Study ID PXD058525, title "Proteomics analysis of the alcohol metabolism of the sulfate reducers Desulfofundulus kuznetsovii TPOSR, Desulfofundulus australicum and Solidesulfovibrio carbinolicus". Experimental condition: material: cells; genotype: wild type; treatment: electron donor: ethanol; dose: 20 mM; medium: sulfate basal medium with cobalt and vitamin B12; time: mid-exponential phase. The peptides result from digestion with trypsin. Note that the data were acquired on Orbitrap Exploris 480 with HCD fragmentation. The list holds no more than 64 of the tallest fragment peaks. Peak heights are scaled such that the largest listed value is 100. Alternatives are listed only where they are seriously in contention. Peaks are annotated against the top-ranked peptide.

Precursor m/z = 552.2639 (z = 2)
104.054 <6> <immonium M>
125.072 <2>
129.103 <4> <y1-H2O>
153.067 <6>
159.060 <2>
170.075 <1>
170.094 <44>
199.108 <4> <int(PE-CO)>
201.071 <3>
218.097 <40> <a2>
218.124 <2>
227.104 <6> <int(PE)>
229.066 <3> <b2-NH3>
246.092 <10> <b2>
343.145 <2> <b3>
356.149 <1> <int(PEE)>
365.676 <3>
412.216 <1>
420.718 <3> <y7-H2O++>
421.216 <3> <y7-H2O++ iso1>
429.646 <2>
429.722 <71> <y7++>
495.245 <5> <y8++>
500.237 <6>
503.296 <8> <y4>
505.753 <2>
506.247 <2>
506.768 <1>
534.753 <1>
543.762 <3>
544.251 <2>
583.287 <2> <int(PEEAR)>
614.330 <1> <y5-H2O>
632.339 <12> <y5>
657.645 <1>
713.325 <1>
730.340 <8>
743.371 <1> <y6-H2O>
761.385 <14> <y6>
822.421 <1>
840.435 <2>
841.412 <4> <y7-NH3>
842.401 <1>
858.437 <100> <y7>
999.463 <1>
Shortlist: {"NMPEEAREK": 0.99}
Formula: C44H74N14O17S
Mass error: +5.0 ppm
Bonds covered: 5 of 8
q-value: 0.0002
Measured neutral mass: 1102.513 Da
Order not shown by the fragments: A6-K9